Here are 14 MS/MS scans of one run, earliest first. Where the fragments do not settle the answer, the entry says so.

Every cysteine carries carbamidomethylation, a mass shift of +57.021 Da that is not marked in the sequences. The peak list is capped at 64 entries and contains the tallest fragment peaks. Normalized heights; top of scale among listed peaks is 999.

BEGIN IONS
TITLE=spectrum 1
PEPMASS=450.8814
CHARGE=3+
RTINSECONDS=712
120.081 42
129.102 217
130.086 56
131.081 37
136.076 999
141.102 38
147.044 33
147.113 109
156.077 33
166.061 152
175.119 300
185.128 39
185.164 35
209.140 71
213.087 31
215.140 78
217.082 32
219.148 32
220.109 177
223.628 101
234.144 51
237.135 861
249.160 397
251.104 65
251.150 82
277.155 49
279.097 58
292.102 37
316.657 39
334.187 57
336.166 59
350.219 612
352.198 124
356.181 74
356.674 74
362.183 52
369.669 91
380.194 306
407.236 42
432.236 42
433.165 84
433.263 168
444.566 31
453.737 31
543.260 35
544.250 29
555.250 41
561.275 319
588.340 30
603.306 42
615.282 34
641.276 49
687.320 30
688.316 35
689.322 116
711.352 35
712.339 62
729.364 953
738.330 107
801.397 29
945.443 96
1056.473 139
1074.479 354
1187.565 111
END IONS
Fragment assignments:
175.119  y1
223.628  y3++
561.275  y4
316.657  y5++
729.364  y6
945.443  y8
1074.479  y9
1187.565  y10
277.155  b2
543.260  y4-H2O
544.250  y4-NH3
615.282  y5-NH3
711.352  y6-H2O
712.339  y6-NH3
356.181  y6-H2O++
356.674  y6-NH3++
1056.473  y9-H2O
249.160  a2
213.087  internal-DP
217.082  internal-TD
555.250  internal-PAN[Deamidated]RD
136.076  Imm-Y
Peptide: YIETDPAN[Deamidated]RDR (prob. 0.80) / YIETDPANR[Deamidated]DR (prob. 0.15)
The site of the modification is ambiguous.

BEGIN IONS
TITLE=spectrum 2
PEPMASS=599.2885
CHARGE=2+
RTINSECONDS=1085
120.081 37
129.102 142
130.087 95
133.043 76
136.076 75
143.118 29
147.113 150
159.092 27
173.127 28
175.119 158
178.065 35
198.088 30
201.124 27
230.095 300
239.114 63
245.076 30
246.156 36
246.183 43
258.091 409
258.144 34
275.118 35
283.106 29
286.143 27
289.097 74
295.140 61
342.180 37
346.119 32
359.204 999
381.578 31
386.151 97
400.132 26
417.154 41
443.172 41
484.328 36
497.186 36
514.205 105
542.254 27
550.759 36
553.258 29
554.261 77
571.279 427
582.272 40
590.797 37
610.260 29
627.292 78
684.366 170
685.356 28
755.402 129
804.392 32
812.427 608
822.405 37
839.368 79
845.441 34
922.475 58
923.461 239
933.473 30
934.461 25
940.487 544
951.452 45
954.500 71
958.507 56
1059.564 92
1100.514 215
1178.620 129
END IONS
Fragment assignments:
175.119  y1
359.204  y3
571.279  y5
286.143  y5++
684.366  y6
755.402  y7
812.427  y8
940.487  y9
1100.514  y10
550.759  y10++
258.091  b2
386.151  b3
443.172  b4
514.205  b5
627.292  b6
839.368  b8
342.180  y3-NH3
554.261  y5-NH3
922.475  y9-H2O
923.461  y9-NH3
542.254  y10-NH3++
497.186  b5-NH3
610.260  b6-NH3
230.095  a2
289.097  internal-CQ
346.119  internal-CQG
417.154  internal-CQGA
133.043  Imm-C(cam)
Peptide: PCQGALPDPSR (prob. 0.99)

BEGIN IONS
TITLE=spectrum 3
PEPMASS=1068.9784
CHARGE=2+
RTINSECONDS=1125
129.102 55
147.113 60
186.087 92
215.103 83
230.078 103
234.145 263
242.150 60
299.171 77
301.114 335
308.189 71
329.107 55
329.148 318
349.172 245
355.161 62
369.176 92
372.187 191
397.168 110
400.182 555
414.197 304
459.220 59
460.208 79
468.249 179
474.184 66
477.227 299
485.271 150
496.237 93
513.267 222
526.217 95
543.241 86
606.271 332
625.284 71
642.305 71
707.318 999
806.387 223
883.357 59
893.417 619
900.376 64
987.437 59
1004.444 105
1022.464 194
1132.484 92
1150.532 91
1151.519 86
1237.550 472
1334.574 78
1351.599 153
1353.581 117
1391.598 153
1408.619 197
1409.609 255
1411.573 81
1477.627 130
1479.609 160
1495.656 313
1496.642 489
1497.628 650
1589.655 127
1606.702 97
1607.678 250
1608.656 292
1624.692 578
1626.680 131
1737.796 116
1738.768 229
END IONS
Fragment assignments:
147.113  y1
234.145  y2
349.172  y3
477.227  y4
606.271  y5
707.318  y6
806.387  y7
893.417  y8
1022.464  y9
1150.532  y10
1237.550  y11
1351.599  y12
1408.619  y13
1495.656  y14
1624.692  y15
1737.796  y16
215.103  b2
329.148  b3
400.182  b4
513.267  b5
642.305  b6
987.437  b10
129.102  y1-H2O
459.220  y4-H2O
460.208  y4-NH3
1004.444  y9-H2O
1334.574  y12-NH3
1391.598  y13-NH3
1477.627  y14-H2O
1606.702  y15-H2O
1607.678  y15-NH3
496.237  b5-NH3
625.284  b6-NH3
372.187  a4
485.271  a5
186.087  internal-NA
230.078  internal-DN
299.171  internal-NAL
301.114  internal-DNA
414.197  internal-DNAL
474.184  internal-TEQD
Peptide: VDNALQ[Deamidated]SGNSQESVTEQDSK (prob. 0.98)

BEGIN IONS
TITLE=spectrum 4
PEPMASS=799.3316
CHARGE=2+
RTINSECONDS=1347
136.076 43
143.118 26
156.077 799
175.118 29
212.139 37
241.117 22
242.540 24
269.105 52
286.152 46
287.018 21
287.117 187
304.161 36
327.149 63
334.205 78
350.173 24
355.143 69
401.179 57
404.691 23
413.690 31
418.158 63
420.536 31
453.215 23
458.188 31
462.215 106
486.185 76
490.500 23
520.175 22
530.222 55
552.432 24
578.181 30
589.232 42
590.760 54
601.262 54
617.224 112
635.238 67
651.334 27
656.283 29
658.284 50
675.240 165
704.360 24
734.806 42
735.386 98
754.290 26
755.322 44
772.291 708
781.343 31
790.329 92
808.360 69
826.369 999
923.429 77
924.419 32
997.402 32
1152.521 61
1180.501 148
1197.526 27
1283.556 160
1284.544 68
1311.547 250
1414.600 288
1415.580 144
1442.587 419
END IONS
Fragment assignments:
156.077  y1
287.117  y2
418.158  y3
578.181  y4
675.240  y5
772.291  y6
997.402  y9
734.806  y13++
286.152  b2
401.179  b3
530.222  b4
601.262  b5
658.284  b6
755.322  b7
826.369  b8
413.690  b8++
923.429  b9
462.215  b9++
1180.501  b11
590.760  b11++
1311.547  b12
656.283  b12++
1442.587  b13
269.105  y2-H2O
808.360  b8-H2O
404.691  b8-H2O++
453.215  b9-H2O++
1283.556  a12
1414.600  a13
790.329  precursor-H2O++
355.143  internal-PPC
486.185  internal-PPCM
520.175  internal-PCMM
617.224  internal-PPCMM
Peptide: ERDEAGPAPPCMMH (prob. 0.99)

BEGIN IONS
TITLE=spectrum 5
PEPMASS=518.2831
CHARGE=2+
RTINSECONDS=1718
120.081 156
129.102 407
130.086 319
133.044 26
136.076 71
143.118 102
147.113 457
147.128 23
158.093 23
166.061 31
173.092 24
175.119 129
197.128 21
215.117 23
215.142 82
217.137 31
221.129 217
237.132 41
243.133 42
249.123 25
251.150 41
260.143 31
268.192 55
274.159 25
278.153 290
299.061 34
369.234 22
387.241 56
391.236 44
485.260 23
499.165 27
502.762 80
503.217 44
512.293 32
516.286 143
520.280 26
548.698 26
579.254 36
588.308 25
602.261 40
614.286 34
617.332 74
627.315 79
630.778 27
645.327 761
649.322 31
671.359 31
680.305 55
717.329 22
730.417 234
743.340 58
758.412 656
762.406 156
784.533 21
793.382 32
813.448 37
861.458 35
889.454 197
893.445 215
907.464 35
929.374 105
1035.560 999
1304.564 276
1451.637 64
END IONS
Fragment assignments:
147.113  y1
278.153  y2
391.236  y3
520.280  y4
649.322  y5
762.406  y6
893.445  y7
274.159  b2
387.241  b3
516.286  b4
645.327  b5
758.412  b6
889.454  b7
129.102  y1-H2O
130.086  y1-NH3
260.143  y2-H2O
369.234  b3-H2O
627.315  b5-H2O
617.332  a5
730.417  a6
861.458  a7
1035.560  precursor
243.133  internal-LE
485.260  internal-LEEI
503.217  internal-MLEE
Peptide: K[Methyl]MLEEIMK (prob. 0.90)

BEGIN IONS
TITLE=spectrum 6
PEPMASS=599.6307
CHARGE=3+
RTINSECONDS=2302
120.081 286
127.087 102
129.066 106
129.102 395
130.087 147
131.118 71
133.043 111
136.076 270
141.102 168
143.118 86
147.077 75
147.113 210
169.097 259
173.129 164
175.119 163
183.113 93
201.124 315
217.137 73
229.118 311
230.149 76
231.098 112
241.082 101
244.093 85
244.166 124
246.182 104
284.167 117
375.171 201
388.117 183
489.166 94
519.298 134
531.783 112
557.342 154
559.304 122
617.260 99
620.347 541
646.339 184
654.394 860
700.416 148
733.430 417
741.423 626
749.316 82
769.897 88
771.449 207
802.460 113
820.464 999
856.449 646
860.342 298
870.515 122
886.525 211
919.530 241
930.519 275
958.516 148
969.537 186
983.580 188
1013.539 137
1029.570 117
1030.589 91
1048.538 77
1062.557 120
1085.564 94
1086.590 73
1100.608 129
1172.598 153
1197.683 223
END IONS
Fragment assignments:
147.113  y1
246.182  y2
519.298  y4
620.347  y5
733.430  y6
820.464  y7
919.530  y8
769.897  y13++
749.316  b6
129.102  y1-H2O
130.087  y1-NH3
802.460  y7-H2O
241.082  b2-H2O
388.117  b3-H2O
489.166  b4-H2O
617.260  b5-H2O
860.342  b7-H2O
231.098  a2
375.171  internal-LTC
133.043  Imm-C(cam)
Peptide: EEM[Oxidation]TKNQ[Deamidated]VSLTCLVK (prob. 0.75) / EEM[Oxidation]TKN[Deamidated]QVSLTCLVK (prob. 0.25)
The site of the modification is ambiguous.

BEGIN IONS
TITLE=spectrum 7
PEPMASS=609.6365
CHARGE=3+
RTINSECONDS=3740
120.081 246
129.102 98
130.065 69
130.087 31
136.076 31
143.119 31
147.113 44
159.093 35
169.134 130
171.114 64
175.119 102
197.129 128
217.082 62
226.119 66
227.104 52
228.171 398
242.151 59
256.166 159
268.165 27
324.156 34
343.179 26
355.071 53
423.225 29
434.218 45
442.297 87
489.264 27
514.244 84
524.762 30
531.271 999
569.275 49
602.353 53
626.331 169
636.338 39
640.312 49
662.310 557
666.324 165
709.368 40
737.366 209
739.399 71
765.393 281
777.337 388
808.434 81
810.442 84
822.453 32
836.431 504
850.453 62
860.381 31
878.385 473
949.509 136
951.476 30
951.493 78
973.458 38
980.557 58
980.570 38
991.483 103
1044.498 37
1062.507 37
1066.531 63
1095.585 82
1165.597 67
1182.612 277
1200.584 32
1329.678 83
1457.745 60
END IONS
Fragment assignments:
175.119  y1
434.218  y3
531.271  y4
662.310  y5
777.337  y6
878.385  y7
1062.507  y9
197.129  b2
423.225  b4
765.393  b6
836.431  b7
949.509  b8
1165.597  b10
514.244  y4-NH3
860.381  y7-H2O
973.458  y8-H2O
1044.498  y9-H2O
1200.584  y10-H2O
169.134  a2
808.434  a7
217.082  internal-TD
226.119  internal-PQ
227.104  internal-PE
324.156  internal-PPE
343.179  internal-WK[Formyl]
569.275  internal-PEWK[Formyl]
640.312  internal-PEWK[Formyl]A
666.324  internal-PPEWK[Formyl]
737.366  internal-PPEWK[Formyl]A
159.093  Imm-W
Peptide: VPPEWK[Formyl]ALTDMPQMR (prob. 0.90)

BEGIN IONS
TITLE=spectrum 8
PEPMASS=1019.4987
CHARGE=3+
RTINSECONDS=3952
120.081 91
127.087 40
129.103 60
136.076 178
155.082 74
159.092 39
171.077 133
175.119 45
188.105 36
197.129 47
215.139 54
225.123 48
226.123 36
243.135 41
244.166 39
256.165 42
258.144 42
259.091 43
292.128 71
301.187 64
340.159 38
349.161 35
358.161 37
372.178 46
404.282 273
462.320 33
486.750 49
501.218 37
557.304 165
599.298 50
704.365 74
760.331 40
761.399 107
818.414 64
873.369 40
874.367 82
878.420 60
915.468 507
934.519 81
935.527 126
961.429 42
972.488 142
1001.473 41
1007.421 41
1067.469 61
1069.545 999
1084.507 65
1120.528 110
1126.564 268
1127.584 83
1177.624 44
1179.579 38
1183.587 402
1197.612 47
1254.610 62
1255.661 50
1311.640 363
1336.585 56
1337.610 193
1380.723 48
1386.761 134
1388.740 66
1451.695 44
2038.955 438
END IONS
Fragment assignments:
244.166  y2
301.187  y3
557.304  y6
704.365  y7
761.399  y8
818.414  y9
915.468  y10
972.488  y11
486.750  y11++
1069.545  y12
1126.564  y13
1183.587  y14
1254.610  y15
1311.640  y16
243.135  b2
372.178  b3
501.218  b4
760.331  b6
874.367  b7
1084.507  b9
129.103  y1-H2O
878.420  y20-NH3++
225.123  b2-H2O
1067.469  b9-NH3
1179.579  b10-H2O
215.139  a2
127.087  internal-GP-CO
155.082  internal-GP
258.144  internal-ISG
259.091  internal-EQ[Deamidated]
292.128  internal-YQ
358.161  internal-EQ[Deamidated]V
120.081  Imm-F
136.076  Imm-Y
Peptide: ELEQ[Deamidated]VCNPIISGLYQGAGGPGPGGFGAQGPK (prob. 0.85) / ELEQVCN[Deamidated]PIISGLYQGAGGPGPGGFGAQGPK (prob. 0.10)
The site of the modification is ambiguous.

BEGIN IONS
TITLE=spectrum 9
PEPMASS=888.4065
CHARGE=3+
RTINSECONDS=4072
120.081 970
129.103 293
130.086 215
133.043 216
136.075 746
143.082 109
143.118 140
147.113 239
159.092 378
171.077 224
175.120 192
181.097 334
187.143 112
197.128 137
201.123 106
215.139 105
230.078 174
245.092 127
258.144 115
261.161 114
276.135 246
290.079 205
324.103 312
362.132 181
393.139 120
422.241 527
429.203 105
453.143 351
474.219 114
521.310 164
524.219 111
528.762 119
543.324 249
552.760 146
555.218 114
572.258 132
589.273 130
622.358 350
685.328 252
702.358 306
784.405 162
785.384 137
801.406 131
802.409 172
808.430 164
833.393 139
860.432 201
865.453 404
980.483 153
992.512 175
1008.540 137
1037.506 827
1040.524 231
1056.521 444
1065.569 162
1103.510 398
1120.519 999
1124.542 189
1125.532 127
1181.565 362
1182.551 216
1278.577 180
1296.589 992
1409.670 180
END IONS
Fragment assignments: none made
Peptide: no confident match

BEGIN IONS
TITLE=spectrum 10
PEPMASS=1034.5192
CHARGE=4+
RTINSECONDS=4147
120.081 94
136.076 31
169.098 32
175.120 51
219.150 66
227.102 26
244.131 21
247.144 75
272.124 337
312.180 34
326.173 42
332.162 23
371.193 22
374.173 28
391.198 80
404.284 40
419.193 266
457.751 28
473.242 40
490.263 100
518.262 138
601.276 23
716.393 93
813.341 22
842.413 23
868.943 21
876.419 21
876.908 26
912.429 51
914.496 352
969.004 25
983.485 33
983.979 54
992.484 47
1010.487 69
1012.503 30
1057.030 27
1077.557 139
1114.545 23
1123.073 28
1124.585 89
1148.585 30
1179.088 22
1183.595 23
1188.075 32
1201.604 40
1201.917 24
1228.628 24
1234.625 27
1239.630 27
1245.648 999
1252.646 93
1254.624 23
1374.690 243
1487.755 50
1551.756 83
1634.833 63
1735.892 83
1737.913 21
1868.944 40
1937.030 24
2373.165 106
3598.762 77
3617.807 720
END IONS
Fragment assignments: none made
Peptide: unassigned

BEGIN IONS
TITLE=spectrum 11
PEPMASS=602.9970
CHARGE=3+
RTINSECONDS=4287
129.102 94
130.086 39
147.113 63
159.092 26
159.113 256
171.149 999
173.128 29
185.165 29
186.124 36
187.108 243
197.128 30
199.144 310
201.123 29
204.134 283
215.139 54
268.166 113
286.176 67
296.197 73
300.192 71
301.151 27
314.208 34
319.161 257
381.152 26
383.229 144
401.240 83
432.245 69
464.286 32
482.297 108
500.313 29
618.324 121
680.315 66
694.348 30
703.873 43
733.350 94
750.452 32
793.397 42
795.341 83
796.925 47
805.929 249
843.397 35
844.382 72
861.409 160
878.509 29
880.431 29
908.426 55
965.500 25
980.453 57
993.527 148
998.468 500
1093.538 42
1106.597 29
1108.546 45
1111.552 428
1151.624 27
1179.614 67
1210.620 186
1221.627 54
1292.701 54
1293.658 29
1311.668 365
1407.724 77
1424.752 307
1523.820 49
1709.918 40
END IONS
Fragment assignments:
147.113  y1
703.873  y11++
796.925  y13++
215.139  b2
401.240  b4
129.102  y1-H2O
130.086  y1-NH3
197.128  b2-H2O
383.229  b4-H2O
Peptide: TISVQ[Deamidated]FN[Deamidated]QLFLRPNK (prob. 0.10) / TISVQFN[Deamidated]QLFLRPN[Deamidated]K (prob. 0.10) / TISVQFN[Deamidated]Q[Deamidated]LFLRPNK (prob. 0.10) / TISVQ[Deamidated]FNQLFLRPN[Deamidated]K (prob. 0.05) / anything else (prob. 0.65)
The site of the modification is ambiguous.

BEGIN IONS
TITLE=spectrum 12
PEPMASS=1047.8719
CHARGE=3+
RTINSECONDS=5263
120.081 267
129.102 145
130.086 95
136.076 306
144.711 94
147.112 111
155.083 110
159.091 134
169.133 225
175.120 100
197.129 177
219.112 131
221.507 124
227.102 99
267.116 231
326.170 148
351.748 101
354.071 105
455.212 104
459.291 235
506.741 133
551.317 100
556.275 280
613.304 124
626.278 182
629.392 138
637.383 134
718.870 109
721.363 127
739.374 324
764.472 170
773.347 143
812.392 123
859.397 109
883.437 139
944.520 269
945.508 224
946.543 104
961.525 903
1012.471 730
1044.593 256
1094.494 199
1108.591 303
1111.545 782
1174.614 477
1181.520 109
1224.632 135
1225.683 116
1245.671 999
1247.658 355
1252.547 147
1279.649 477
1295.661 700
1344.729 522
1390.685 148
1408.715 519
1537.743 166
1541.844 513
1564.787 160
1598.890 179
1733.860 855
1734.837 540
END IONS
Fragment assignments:
175.120  y1
961.525  y7
1108.591  y8
1279.649  y10
1408.715  y11
1537.743  y12
1733.860  y14
812.392  b7
883.437  b8
1012.471  b9
506.741  b9++
1111.545  b10
556.275  b10++
1224.632  b11
1295.661  b12
169.133  internal-PV-CO
197.129  internal-PV
326.170  internal-PVE
455.212  internal-PVEQ[Deamidated]
626.278  internal-PVEQ[Deamidated]GN
120.081  Imm-F
136.076  Imm-Y
159.091  Imm-W
Peptide: SVHPYEVAEVIALPVEQ[Deamidated]GNFPYLQWVR (prob. 0.98)

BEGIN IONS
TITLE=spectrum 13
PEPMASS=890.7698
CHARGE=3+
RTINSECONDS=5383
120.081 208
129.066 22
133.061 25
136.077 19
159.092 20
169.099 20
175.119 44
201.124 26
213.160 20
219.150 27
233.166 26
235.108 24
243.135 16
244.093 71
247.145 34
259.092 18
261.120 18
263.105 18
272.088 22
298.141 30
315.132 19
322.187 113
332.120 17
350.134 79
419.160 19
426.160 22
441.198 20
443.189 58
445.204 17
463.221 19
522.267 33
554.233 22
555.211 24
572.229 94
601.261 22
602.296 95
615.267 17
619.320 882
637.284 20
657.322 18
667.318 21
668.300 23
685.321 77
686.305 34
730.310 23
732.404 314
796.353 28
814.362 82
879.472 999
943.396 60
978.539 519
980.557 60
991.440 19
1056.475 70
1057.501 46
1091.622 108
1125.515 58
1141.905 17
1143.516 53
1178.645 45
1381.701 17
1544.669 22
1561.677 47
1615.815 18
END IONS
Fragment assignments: none made
Peptide: unassigned

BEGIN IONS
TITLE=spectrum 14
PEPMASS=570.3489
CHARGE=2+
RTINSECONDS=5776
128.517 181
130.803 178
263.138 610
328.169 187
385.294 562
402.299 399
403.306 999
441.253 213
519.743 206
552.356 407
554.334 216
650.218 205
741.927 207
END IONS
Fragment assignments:
328.169  b3
441.253  b4
554.334  b5
Peptide: NGRILKPQGR as its M+1 isotope (prob. 0.45) / anything else (prob. 0.55)

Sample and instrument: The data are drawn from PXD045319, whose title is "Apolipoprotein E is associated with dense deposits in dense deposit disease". The analysed material came from Homo sapiens. Sample details: material: laser-microdissected glomeruli (FFPE kidney biopsy). Proteins were cut into peptides with trypsin.